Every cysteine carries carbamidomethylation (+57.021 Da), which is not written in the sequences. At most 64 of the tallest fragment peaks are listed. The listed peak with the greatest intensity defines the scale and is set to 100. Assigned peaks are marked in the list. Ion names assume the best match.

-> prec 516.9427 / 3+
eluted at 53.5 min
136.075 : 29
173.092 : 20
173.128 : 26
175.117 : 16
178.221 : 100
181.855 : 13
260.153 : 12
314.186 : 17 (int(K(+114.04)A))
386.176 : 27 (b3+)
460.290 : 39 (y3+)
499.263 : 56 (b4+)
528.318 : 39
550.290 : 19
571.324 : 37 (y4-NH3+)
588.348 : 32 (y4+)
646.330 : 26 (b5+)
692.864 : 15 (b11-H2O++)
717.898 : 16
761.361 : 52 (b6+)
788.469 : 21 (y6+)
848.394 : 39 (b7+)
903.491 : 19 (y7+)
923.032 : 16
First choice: RNDIFDSLQK(+114.04)AK
Assignment confidence: fairly high
Alternative assignments: RNDIFDSLQKAK(+114.04) (very low)
Formula: C66H109N21O22 | Precursor error: +0.4 ppm | Explained intensity: 55% | Bonds covered: 7 of 11 | Precursor neutral mass: 1547.806 Da | Order taken from the database: R1-D3, K10-K12

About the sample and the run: The sample was prepared from Homo sapiens. Sample details: strain: HEK293T; material: cells; genotype: mysterin wild type overexpression; extract: K-ε-GG ubiquitin remnant peptide enrichment. The digest was prepared with trypsin. The measurements used Orbitrap Fusion Lumos as the mass spectrometer and HCD for fragmentation.